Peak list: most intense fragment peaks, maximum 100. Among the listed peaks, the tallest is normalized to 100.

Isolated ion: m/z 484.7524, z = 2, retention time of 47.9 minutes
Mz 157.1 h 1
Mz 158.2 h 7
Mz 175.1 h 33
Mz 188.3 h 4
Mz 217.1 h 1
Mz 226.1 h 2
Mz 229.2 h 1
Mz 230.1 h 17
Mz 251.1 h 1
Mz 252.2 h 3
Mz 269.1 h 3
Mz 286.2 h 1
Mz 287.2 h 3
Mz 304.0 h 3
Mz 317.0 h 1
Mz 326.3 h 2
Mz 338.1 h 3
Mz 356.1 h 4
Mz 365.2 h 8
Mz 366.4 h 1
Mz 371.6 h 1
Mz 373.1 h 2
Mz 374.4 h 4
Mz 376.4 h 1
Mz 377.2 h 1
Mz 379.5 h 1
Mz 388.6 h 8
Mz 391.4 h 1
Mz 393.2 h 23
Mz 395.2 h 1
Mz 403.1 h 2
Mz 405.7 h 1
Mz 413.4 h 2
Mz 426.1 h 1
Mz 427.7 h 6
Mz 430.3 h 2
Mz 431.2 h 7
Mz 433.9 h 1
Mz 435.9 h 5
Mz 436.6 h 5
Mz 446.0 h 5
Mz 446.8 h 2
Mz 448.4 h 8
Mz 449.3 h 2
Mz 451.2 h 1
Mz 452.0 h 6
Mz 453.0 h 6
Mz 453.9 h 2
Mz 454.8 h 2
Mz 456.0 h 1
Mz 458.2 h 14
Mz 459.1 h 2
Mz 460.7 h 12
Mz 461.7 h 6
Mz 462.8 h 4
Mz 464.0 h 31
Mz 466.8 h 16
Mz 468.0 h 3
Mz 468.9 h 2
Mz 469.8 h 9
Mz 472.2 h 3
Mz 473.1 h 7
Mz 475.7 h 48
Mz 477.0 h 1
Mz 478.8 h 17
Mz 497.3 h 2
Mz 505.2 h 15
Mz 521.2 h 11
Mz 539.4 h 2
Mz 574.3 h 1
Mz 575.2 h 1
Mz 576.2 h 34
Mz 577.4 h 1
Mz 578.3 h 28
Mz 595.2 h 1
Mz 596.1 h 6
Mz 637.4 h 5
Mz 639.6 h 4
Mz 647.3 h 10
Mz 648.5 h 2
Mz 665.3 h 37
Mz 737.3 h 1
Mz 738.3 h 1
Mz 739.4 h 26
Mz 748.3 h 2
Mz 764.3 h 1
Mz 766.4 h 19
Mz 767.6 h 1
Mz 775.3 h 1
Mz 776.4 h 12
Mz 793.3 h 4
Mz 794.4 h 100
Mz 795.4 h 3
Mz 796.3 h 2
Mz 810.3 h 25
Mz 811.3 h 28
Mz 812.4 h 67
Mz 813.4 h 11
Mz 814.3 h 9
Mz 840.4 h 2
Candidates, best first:
1) (tmt)-YAGGSER, 99%
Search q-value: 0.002 | Source protein: NSFL1 cofactor p47 (Nsfl1c, O35987) | Species: Rattus norvegicus | Precursor neutral mass: 967.490 Da | Order not fixed by the main ion series: none
Assignments: y(1) at 175.1; y(2) at 304.0; y(5) at 505.2; y(6) at 576.2; b(1) at 393.2; b(3) at 521.2; b(4) at 578.3; b(5) at 665.3; b(6) at 794.4; y(2)-NH3 at 287.2; y(4)-NH3 at 431.2; b(5)-H2O at 647.3; b(6)-H2O at 776.4; a(1) at 365.2; a(6) at 766.4; parent-H2O(2+) at 475.7; y(6) isotope at 577.4; b(6) isotope at 795.4

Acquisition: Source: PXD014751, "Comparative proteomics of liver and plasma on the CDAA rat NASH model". Sample from Rattus norvegicus. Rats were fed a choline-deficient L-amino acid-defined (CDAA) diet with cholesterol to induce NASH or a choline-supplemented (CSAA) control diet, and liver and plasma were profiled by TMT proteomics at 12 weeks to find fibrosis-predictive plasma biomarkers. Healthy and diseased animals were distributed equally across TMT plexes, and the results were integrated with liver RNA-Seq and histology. Sample details: strain: Han Wistar (RjHan:WI); time: 12 weeks on diet; diet: CDAA and CSAA animals mixed in one TMT plex. Peptides were produced with trypsin as the protease. Instrument = Orbitrap Fusion Lumos; fragmentation = CID. Fragment masses are of low resolution, good to about 0.5 m/z.